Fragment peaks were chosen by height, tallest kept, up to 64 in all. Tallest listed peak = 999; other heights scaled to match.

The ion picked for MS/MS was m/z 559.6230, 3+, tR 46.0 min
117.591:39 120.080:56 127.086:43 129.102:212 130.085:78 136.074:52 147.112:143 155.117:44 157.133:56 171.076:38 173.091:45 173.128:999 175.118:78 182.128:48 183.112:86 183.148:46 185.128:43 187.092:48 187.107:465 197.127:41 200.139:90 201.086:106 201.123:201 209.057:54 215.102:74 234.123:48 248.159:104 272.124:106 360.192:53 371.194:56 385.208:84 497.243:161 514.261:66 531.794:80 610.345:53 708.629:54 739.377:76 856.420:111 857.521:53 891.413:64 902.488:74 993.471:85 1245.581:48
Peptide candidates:
1. SLAEALVHGGIDHETK	90%
Modifications: none; Formula: C72H117N21O25; Calculated mass: 1675.8529 Da; Backbone bonds with an ion: 6 of 15; Protein's organism: Nitrospira moscoviensis; Residues whose order the peaks leave open: S1-L2, A3-V7, G9-D12, H13-E14
Ions assigned: a2+ (173.128), y1-H2O+ (129.102), b2+ (201.123), y9++ (497.243), y1+ (147.112), y8+ (856.420), int(AE) (201.086), int(AEA) (272.124), y2+ (248.159), b2-H2O+ (183.112), y9+ (993.471), int(LAEA) (385.208), y1-NH3+ (130.085), y4+ (514.261), int(LA-CO) (157.133), int(AE-CO) (173.091), int(LA) (185.128)

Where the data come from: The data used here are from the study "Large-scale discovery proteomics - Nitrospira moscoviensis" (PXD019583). Sample organism: Nitrospira moscoviensis. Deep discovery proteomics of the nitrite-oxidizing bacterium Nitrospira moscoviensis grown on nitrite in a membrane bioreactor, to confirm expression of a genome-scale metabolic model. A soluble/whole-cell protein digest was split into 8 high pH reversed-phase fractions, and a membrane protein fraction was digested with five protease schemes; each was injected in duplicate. Sample conditions: run type: fraction series; strain: M-1; genome: NZ_CP011801.1; material: cells; medium: NOB mineral salts medium with nitrite; setting: membrane bioreactor, steady state; extract: soluble protein fraction, high pH reversed-phase fractionated; fraction: high pH fraction 8. The protease here was trypsin. Tandem mass spectra were obtained on Q Exactive.